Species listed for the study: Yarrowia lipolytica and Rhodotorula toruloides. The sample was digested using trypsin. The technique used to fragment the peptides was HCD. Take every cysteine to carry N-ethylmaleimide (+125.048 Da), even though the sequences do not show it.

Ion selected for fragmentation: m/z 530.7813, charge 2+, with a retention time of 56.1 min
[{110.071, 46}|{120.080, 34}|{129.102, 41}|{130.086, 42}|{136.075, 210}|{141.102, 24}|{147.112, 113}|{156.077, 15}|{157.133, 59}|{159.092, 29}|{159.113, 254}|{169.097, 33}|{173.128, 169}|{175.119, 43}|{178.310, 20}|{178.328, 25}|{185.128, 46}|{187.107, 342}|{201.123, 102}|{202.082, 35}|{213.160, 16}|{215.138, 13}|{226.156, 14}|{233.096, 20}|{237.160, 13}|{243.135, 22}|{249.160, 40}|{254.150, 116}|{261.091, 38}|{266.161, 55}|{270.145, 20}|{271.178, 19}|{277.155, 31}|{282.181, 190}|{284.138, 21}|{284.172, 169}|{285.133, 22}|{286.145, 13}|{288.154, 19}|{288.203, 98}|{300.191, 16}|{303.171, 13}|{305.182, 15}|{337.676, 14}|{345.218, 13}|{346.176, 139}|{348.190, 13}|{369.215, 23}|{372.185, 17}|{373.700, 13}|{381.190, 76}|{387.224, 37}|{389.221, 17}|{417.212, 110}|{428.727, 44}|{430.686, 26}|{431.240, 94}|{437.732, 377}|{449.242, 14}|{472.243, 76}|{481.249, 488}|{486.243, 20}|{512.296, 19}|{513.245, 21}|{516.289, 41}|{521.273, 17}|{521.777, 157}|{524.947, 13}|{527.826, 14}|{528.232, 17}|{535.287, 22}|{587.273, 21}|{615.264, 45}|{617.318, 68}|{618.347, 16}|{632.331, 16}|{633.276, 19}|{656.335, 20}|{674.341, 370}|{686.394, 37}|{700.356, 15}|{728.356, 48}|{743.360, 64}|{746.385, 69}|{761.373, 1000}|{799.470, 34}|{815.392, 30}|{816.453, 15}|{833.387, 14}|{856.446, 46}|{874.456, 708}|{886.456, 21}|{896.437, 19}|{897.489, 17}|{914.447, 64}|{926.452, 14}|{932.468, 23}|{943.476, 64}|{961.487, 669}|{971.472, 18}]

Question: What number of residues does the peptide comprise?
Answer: Residues: 9.

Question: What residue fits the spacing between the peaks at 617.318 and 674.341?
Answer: The gap amounts to 57.023; the matching residue is glycine (G) at residue mass 57.021.

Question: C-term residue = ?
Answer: K (lysine).

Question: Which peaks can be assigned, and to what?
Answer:
* 147.112 = y1 +K
* 284.172 = y2 +H
* 431.240 = y3 +F
* 617.318 = y4 +W
* 674.341 = y5 +G
* 337.676 = y5++
* 761.373 = y6 +S
* 381.190 = y6++
* 874.456 = y7 +L
* 437.732 = y7++
* 961.487 = y8 +S
* 481.249 = y8++
* 187.107 = b2 +VS
* 300.191 = b3 +L
* 387.224 = b4 +S
* 914.447 = b8
* 129.102 = y1-H2O
* 130.086 = y1-NH3
* 266.161 = y2-H2O
* 743.360 = y6-H2O
* 372.185 = y6-H2O++
* 856.446 = y7-H2O
* 428.727 = y7-H2O++
* 943.476 = y8-H2O
* 472.243 = y8-H2O++
* 169.097 = b2-H2O
* 282.181 = b3-H2O
* 369.215 = b4-H2O
* 896.437 = b8-H2O
* 159.113 = a2
* 886.456 = a8
* 521.777 = precursor-H2O++
* 173.128 = SL-CO internal
* 201.123 = SL internal
* 270.145 = SLS-H2O internal
* 285.133 = FH internal
* 288.154 = SLS internal
* 528.232 = GWFH internal
* 110.071 = imm H
* 120.080 = imm F
* 159.092 = imm W

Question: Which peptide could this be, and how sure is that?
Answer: {"VSLSGWFHK": 0.99}

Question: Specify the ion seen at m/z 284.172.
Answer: That peak, m/z 284.172, is y2: the last 2 residues (HK), charge 1+.

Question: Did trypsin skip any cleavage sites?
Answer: Count: 0.

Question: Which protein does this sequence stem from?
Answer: uS12 prolyl 3,4-dihydroxylase (FGENESH: predicted gene_3.55, A0A0K3CA50, Rhodotorula toruloides), residues 995 to 1003 (not unique: other genes encoding it, 3).